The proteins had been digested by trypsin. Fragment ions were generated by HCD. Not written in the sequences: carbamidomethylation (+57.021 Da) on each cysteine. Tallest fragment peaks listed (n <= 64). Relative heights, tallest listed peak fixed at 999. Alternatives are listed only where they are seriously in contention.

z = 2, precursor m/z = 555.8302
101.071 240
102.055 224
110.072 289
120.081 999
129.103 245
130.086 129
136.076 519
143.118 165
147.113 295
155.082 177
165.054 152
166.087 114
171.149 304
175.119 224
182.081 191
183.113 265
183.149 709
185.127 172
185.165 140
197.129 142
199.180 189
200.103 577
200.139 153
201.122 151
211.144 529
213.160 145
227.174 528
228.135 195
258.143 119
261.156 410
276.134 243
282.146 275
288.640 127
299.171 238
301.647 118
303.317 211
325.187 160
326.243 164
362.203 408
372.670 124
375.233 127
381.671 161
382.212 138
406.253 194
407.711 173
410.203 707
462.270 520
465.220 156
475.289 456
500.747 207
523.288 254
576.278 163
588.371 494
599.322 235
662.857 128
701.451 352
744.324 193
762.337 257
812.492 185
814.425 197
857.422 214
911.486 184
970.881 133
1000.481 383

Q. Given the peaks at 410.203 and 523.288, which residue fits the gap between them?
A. The match is leucine or isoleucine (L/I): gap 113.085, residue mass 113.084.

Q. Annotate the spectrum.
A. immonium Q = 101.071; y1-H2O = 129.103; y1-NH3 = 130.086; y1 = 147.113; a2 = 183.113; y2 = 261.156; b3 = 282.146; internal VAQ = 299.171; y3 = 362.203; y7-H2O++ = 406.253; b4 = 410.203; y4 = 475.289; b5 = 523.288; y5 = 588.371; y6 = 701.451; y7-NH3 = 812.492

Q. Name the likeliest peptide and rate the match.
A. (pyro)-QVAQLLLTNK [almost certain, 99%]

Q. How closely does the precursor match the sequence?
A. That is an error of +1.2 ppm, since the calculated m/z is 555.8295.

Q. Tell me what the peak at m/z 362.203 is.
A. The ion at m/z 362.203 is y3, corresponding to the last 3 residues (TNK), charge 1+.